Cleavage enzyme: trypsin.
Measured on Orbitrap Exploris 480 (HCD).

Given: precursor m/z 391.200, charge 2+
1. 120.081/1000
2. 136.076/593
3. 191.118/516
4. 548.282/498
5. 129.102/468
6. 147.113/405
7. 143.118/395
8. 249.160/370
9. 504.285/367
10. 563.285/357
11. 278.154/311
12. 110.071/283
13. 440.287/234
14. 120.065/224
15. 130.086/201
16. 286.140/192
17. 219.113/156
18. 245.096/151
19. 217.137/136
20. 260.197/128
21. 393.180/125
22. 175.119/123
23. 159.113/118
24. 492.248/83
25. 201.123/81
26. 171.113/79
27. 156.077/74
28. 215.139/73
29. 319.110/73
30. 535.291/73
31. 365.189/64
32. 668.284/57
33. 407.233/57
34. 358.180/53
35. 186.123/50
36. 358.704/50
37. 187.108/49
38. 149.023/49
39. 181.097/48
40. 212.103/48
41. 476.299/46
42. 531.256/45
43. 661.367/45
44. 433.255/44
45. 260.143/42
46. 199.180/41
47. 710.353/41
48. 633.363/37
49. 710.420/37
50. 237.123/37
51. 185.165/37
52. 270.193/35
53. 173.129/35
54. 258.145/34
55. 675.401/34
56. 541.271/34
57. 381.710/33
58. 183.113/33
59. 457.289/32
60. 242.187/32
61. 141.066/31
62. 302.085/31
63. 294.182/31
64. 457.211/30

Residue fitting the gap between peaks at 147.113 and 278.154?
The step is 131.041; methionine (M) has residue mass 131.040 and matches it.

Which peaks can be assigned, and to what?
{"imm(F)": 120.081, "y1-H2O": 129.102, "y1-NH3": 130.086, "y1": 147.113, "a2": 191.118, "b2": 219.113, "y2-H2O": 260.143, "y2": 278.154, "internal AVD": 286.140, "y3": 393.180, "y4": 492.248, "y5": 563.285, "y6": 710.353}

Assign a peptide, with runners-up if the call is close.
AFAVDMK
Estimated confidence: 99%

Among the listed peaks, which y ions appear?
y1, y2, y3, y4, y5 and y6.